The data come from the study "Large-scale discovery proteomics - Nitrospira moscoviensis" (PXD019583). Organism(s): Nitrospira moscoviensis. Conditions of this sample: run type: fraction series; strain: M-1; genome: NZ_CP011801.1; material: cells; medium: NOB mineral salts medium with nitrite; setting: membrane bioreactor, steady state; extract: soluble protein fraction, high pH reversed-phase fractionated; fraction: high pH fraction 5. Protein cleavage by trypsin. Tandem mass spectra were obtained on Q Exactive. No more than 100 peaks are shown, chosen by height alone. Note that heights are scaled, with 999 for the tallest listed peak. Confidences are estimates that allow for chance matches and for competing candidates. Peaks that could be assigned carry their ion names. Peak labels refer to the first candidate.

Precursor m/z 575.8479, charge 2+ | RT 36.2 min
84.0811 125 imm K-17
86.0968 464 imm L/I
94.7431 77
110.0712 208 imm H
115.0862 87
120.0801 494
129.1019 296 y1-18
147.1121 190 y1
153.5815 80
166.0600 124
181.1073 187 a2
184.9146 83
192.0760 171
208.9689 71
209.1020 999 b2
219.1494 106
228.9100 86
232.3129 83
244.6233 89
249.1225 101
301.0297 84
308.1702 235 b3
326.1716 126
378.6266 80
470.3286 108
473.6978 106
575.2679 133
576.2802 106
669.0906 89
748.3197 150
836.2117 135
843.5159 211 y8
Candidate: AHVAQLGLTIK
Confidence: 0.90
Alternative assignments: none in contention
PTMs: none
Chemical formula: C52H91N15O14
Monoisotopic mass: 1149.6870 Da
Share of listed intensity explained: 51%
Backbone bonds with an ion: 3 of 10
Neutral mass: 1149.681 Da